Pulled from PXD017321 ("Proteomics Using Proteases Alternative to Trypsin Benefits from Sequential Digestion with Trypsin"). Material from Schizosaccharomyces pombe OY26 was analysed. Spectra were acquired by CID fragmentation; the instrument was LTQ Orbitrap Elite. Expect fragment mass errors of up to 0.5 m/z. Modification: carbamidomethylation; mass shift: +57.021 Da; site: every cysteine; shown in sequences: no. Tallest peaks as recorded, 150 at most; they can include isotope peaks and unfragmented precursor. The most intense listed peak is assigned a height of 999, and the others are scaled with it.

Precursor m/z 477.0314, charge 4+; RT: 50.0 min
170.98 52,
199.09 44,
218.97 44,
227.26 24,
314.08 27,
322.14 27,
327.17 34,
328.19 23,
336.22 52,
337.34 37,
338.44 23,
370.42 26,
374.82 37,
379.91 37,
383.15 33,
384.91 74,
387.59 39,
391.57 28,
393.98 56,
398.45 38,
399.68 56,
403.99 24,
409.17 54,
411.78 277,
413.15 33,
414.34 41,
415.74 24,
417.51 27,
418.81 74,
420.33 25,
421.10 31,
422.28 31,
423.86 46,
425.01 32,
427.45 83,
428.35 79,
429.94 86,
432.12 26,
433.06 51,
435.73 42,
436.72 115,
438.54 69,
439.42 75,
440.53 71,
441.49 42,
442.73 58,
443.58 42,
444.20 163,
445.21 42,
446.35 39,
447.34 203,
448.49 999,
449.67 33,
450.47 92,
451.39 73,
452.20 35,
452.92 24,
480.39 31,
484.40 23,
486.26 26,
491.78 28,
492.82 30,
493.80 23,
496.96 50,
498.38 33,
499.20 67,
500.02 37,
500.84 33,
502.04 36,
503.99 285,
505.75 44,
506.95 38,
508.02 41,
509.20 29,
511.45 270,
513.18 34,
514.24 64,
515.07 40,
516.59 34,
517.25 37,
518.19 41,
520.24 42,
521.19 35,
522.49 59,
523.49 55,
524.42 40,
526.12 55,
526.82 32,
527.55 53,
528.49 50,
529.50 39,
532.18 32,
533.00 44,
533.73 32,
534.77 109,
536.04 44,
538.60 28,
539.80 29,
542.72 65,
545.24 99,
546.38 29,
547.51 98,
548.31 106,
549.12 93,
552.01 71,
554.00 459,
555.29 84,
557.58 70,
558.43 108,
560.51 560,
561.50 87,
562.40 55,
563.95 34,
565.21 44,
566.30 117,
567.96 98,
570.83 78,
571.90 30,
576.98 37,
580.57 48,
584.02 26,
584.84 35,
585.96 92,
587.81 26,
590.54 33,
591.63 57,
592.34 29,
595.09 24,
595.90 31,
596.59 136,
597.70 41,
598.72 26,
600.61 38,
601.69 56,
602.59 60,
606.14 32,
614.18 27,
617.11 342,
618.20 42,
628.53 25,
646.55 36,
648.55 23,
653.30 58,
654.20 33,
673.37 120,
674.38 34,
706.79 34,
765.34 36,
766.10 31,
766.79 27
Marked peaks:
411.78 y11³⁺
447.34 y8²⁺ or b12³⁺
448.49 y12-H2O³⁺
450.47 b8²⁺
503.99 y9²⁺
545.24 b5
546.38 b5 isotope
554.00 y15³⁺
560.51 y10²⁺
566.30 y5
617.11 y11²⁺
673.37 b6
674.38 b6 isotope
Proposed peptides:
  DMKGLKILIKAKGKCTT, 0.99
PTMs: only the fixed ones | Elemental formula: C83H153N23O23S2 | Precursor error: +0.7 ppm | Matched intensity: 35% | Bonds covered: 6 of 16 | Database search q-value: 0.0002 | Organism: Schizosaccharomyces pombe | Measured neutral mass: 1904.096 Da | Order not shown by the fragments: D1-M2, K3-L5, I9-K12, G13-T17